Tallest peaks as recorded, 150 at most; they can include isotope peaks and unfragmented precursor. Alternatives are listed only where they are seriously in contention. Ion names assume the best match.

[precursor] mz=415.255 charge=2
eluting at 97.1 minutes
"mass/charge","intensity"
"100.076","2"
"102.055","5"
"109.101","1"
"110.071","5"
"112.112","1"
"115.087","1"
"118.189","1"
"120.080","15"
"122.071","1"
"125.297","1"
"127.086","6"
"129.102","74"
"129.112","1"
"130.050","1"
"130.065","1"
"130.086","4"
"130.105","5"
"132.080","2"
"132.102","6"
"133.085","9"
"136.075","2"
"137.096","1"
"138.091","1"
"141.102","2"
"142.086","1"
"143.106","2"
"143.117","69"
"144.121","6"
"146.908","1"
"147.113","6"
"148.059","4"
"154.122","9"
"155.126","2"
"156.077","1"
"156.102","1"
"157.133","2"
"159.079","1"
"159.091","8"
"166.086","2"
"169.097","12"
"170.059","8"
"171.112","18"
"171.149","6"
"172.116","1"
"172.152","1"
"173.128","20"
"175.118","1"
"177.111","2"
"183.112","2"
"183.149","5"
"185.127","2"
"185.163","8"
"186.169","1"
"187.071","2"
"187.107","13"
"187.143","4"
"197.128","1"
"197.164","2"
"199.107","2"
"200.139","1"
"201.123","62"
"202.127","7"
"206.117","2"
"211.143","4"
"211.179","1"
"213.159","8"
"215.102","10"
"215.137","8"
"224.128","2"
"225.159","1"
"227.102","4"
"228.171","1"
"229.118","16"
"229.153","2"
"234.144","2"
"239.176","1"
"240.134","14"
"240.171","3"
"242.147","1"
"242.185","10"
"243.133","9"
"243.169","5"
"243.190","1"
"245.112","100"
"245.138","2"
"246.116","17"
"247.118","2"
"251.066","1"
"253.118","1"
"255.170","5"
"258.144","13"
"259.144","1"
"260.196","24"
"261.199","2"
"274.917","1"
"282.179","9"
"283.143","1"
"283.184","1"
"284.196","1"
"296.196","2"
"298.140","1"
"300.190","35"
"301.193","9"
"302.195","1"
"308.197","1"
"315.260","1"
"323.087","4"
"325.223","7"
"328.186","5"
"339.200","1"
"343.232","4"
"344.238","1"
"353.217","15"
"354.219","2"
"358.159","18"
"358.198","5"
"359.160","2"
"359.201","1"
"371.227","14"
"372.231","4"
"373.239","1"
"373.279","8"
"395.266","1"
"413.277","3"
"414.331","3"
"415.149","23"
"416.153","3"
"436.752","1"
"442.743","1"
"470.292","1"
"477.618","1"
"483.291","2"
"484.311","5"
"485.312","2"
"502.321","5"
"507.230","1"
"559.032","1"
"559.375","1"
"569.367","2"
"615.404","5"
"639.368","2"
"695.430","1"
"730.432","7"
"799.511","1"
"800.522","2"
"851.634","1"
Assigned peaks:
a3	300.19
y2	260.20
a2	187.11
y2-H2O	242.19
b2	215.10
a3+i	301.19
y3	373.28
y6	730.43
y1	132.10
y2-NH3	243.17
y5	615.40
b3	328.19
y4-H2O	484.31
imm E	102.06
y4	502.32
y2+i	261.20
y4-H2O+i	485.31
y2-H2O+i	243.19
a3+2i	302.20
Peptide call: VDIEIKL
Confidence: 0.95
Chemical formula: C38H68N8O12 | Bond coverage: 6 of 6 | Source protein: Small ribosomal subunit protein uS10 (rpsJ, P21471) | Cleavage: one end was not made by the enzyme | Stretches of unproven order: none

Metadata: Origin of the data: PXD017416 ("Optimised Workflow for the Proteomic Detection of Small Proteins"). This sample is of Bacillus subtilis subsp. subtilis str. 168 origin. Sample conditions: strain: 168 trp+; material: cells (intracellular proteins); extract: Lys-C digest; method: Q Exactive, HCD. Fragmentation technique: HCD.